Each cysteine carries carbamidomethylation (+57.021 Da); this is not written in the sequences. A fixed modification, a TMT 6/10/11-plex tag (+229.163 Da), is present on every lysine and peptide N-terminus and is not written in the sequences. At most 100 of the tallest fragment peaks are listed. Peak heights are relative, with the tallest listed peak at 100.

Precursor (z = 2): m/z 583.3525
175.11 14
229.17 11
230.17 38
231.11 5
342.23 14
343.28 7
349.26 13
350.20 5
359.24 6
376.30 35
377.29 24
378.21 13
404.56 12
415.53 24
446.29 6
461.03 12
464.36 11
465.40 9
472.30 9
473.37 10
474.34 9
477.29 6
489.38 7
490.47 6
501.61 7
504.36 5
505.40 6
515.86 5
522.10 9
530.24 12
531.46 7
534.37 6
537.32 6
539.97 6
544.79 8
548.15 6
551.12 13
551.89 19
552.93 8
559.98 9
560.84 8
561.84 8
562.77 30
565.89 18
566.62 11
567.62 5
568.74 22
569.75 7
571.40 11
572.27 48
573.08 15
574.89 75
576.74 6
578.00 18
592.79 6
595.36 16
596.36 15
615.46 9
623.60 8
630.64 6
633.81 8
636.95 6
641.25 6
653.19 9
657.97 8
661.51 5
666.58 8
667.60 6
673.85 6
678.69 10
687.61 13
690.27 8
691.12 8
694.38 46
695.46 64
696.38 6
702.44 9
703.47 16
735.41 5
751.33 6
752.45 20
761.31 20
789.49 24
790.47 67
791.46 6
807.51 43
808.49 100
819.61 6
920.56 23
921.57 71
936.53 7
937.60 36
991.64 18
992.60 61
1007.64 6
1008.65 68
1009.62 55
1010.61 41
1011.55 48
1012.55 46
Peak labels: 175.11 = y1; 359.24 = y3; 472.30 = y4; 571.40 = y5; 702.44 = y6; 789.49 = y7; 377.29 = b1; 464.36 = b2; 595.36 = b3; 694.38 = b4; 807.51 = b5; 920.56 = b6; 991.64 = b7; 229.17 = y2-NH3; 342.23 = y3-NH3; 446.29 = b2-H2O; 349.26 = a1
Peptide call: FSMVILAR
How sure: firm
Close rivals: none
Modified residues: only the fixed ones; Elemental formula: C51[13C]4H93N12[15N]O12S; Calculated monoisotopic mass: 1164.6892 Da; Explained intensity: 17%; Protein's organism: Homo sapiens; Order not shown by the fragments: none

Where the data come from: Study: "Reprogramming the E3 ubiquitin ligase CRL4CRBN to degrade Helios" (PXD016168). Biological source: Homo sapiens. Experimental condition: run type: fraction series; strain: Jurkat; material: cells; health: T-cell acute lymphoblastic leukemia cell line; time: 4 hours; tmt channels: vehicle (DMSO) x3, ALV1 1 µM, ALV2 1 µM; fraction: 8. The protease here was trypsin. The peptide ions were fragmented by CID; the mass spectrometer was Orbitrap Fusion Lumos. Low-resolution MS/MS; allow 0.5 m/z on fragment masses.